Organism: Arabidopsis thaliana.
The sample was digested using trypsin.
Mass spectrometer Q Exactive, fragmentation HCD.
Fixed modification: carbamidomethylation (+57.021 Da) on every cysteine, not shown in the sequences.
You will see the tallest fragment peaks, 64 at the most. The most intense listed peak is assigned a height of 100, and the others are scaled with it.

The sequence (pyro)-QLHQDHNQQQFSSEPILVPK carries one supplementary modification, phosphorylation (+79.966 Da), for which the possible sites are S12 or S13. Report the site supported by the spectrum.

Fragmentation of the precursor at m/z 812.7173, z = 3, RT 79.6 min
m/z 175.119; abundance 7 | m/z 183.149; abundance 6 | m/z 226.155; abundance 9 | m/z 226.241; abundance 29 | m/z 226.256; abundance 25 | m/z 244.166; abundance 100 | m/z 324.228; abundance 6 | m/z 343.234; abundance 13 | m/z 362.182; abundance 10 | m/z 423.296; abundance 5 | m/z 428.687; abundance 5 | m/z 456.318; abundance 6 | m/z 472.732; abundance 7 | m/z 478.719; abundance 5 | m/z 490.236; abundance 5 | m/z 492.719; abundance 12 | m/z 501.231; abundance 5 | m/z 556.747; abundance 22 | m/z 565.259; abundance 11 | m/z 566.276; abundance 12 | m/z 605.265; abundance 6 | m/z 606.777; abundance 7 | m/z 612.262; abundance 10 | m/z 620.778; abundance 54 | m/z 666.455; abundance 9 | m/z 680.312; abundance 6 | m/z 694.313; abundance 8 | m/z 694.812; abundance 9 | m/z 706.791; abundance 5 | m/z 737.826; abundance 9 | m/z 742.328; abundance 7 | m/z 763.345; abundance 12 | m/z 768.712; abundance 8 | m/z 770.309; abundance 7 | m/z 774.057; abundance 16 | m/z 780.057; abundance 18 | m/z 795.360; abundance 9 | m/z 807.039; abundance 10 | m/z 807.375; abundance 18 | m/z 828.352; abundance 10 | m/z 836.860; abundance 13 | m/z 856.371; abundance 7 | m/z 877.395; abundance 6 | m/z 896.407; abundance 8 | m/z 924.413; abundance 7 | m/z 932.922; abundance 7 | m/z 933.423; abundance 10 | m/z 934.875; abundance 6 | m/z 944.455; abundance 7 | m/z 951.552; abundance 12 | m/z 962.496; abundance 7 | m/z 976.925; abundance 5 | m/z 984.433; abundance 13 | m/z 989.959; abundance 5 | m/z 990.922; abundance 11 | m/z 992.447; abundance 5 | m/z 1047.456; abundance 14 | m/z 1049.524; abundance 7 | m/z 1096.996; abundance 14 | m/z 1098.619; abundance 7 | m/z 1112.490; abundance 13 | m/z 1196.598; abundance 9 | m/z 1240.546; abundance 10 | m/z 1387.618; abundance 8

It is on S13, making the peptide (pyro)-QLHQDHNQQQFSS(ph)EPILVPK. S13 accounts for b12++ at 737.826 and y8 at 962.496, which S12 cannot do.

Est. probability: 98%
Annotated peaks: 226.155 y2-H2O, 244.166 y2, 324.228 internal PIL, 343.234 y3, 362.182 b3, 423.296 internal PILV, 428.687 b7++, 456.318 y4, 490.236 b4, 492.719 b8++, 556.747 b9++, 605.265 b5, 612.262 b10-NH3++, 620.778 b10++, 666.455 y6, 694.313 b11++, 694.812 b11++ M+1, 737.826 b12++, 742.328 b6, 780.057 p-H3PO4+++, 807.039 p-NH3+++, 807.375 p-NH3+++ M+1, 836.860 b14-H3PO4++, 856.371 b7, 951.552 y9-H3PO4, 962.496 y8, 984.433 b8, 990.922 b16++, 1047.456 b17++, 1049.524 y9, 1096.996 b18++, 1098.619 y10-H3PO4, 1112.490 b9, 1196.598 y10, 1240.546 b10, 1387.618 b11